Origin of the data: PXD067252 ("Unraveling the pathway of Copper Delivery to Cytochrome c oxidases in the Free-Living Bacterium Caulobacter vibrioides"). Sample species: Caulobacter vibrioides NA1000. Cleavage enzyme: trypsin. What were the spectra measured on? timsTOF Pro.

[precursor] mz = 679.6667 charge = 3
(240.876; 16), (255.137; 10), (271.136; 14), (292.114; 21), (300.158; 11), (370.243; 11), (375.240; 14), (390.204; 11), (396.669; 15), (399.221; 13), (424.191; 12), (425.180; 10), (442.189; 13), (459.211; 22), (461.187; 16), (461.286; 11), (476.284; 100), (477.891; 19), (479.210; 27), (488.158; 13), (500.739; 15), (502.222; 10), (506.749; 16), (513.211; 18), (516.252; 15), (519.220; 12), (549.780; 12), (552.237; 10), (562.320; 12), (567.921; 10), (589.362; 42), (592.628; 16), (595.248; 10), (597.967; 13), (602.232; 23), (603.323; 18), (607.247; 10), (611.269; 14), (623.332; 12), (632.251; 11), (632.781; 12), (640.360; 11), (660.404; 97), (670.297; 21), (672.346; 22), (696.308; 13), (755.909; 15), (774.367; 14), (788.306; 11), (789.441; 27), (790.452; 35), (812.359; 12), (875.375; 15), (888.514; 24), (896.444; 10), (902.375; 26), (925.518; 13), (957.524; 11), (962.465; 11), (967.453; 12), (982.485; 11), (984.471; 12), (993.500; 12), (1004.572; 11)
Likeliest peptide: LDPSEGAC[+57.0215]AFTVEALTVTR
Match probability: 90%
Formula: C87H141N23O31S
Calculated mass: 2035.9885 Da
Matched intensity: 33%
Bonds covered: 8 of 18
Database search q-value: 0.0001
Taxon: Caulobacter vibrioides
Fragment annotation:
* 375.24 = y3
* 476.28 = y4
* 589.36 = y5
* 660.40 = y6
* 789.44 = y7
* 888.51 = y8
* 962.47 = y18++
* 670.30 = b7
* 896.44 = y17-NH3++
* 300.16 = internal-VEA
* 442.19 = internal-PSEGA